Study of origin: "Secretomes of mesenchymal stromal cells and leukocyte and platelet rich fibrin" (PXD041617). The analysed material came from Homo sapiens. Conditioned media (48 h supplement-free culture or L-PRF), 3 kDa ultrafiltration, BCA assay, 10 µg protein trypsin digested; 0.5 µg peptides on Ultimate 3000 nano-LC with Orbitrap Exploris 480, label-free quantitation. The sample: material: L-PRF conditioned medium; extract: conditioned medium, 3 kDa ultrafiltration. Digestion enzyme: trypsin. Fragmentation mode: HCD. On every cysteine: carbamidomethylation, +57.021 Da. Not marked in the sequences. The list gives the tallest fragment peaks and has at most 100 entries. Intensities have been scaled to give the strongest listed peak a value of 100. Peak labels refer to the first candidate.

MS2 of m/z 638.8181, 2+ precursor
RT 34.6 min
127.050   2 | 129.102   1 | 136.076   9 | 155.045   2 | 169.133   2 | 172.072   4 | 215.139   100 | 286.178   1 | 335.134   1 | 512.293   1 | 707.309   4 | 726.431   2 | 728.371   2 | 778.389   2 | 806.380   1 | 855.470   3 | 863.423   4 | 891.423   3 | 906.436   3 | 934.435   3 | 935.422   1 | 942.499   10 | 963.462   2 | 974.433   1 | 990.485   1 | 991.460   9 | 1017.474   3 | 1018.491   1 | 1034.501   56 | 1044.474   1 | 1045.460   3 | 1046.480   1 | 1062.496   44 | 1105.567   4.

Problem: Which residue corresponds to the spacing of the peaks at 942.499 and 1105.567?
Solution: A difference of 163.068 is observed; it matches tyrosine (Y), residue mass 163.063.

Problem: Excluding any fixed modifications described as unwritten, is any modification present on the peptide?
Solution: No, none to report.

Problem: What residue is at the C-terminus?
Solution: Valine (V)

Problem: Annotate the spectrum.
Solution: 215.14 y2 +PV; 286.18 y3 +A; 726.43 y8; 855.47 y9 +E; 942.50 y10 +S; 1105.57 y11 +Y; 172.07 b2 +GN; 335.13 b3 +Y; 707.31 b6 +SER; 806.38 b7 +V; 934.44 b9 +GA; 991.46 b10 +G; 1062.50 b11 +A; 155.05 b2-17; 974.43 b10-17; 1044.47 b11-18; 1045.46 b11-17; 778.39 a7; 963.46 a10; 1034.50 a11; 136.08 imm Y

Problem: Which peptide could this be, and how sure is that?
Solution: GNYSERVGAGAPV
Confidence: high